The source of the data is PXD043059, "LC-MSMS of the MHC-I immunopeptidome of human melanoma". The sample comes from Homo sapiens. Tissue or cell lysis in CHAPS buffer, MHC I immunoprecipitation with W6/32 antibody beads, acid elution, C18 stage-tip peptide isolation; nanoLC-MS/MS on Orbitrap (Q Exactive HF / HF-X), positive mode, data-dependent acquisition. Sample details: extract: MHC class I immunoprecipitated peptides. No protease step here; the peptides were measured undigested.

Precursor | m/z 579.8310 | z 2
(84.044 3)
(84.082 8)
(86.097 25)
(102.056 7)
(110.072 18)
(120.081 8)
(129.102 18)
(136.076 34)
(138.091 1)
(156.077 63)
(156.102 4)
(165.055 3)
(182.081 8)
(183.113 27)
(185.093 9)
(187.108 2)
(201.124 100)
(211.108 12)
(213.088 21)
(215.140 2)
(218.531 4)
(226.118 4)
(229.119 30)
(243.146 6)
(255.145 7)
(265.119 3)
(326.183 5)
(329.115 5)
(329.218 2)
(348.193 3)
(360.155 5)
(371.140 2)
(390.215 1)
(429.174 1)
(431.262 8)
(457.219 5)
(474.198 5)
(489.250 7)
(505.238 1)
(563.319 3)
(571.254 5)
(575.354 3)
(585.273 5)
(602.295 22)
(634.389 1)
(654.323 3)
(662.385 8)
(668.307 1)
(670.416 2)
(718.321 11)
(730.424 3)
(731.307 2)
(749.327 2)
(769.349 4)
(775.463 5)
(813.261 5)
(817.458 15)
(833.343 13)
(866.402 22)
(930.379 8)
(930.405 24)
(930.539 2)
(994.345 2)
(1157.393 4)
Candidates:
1) EVISKLYAVH 99%
PTMs: none
Molecular formula: C54H87N13O15
Theoretical neutral mass: 1157.6445 Da
Matched intensity: 53%
Backbone bonds with an ion: 7 of 9
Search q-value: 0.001
Protein's organism: Homo sapiens
Order not shown by the fragments: E1-V2, K5-L6
Identified fragments:
(84.044 3) "imm(E-18)"
(84.082 8) "imm(K-17)"
(86.097 25) "imm(L/I)"
(102.056 7) "a1"
(110.072 18) "imm(H)"
(120.081 8) "?"
(129.102 18) "?"
(136.076 34) "imm(Y)"
(138.091 1) "?"
(156.077 63) "y1"
(156.102 4) "?"
(165.055 3) "?"
(182.081 8) "?"
(183.113 27) "?"
(185.093 9) "?"
(187.108 2) "?"
(201.124 100) "a2"
(211.108 12) "b2-18"
(213.088 21) "?"
(215.140 2) "?"
(218.531 4) "?"
(226.118 4) "?"
(229.119 30) "b2"
(243.146 6) "?"
(255.145 7) "y2"
(265.119 3) "?"
(326.183 5) "y3"
(329.115 5) "?"
(329.218 2) "ISK internal"
(348.193 3) "LYA internal"
(360.155 5) "?"
(371.140 2) "?"
(390.215 1) "?"
(429.174 1) "?"
(431.262 8) "?"
(457.219 5) "?"
(474.198 5) "?"
(489.250 7) "y4"
(505.238 1) "?"
(563.319 3) "?"
(571.254 5) "?"
(575.354 3) "?"
(585.273 5) "?"
(602.295 22) "?"
(634.389 1) "?"
(654.323 3) "?"
(662.385 8) "?"
(668.307 1) "?"
(670.416 2) "b6"
(718.321 11) "?"
(730.424 3) "y6"
(731.307 2) "?"
(749.327 2) "?"
(769.349 4) "?"
(775.463 5) "?"
(813.261 5) "?"
(817.458 15) "y7"
(833.343 13) "?"
(866.402 22) "?"
(930.379 8) "?"
(930.405 24) "?"
(930.539 2) "y8"
(994.345 2) "?"
(1157.393 4) "?"